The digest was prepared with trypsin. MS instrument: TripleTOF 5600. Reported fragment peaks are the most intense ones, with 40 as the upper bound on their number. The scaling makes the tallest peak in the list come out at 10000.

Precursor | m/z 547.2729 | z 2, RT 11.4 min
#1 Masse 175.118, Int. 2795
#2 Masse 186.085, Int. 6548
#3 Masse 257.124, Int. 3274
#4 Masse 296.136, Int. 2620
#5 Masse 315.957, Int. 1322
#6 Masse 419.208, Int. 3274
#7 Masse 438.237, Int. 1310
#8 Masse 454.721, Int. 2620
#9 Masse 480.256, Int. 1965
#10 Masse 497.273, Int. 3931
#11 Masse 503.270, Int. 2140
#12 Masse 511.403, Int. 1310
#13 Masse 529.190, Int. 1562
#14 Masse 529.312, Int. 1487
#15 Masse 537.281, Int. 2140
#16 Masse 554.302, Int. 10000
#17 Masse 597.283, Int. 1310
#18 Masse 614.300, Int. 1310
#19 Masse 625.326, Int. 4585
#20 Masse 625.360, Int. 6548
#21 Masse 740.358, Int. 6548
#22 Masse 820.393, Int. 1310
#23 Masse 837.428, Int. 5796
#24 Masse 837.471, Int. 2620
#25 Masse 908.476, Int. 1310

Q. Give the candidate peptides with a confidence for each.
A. ANAPDAGPPQR 0.99

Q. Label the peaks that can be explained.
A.
* 175.118 = y1
* 497.273 = y4
* 554.302 = y5
* 625.326 = y6
* 740.358 = y7
* 837.428 = y8
* 419.208 = y8^2+
* 908.476 = y9
* 454.721 = y9^2+
* 186.085 = b2
* 257.124 = b3
* 597.283 = b7
* 480.256 = y4-17
* 537.281 = y5-17
* 820.393 = y8-17

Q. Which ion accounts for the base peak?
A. The m/z 554.302 peak is y5, meaning the last 5 residues (GPPQR), charge 1+.

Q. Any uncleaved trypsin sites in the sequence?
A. No.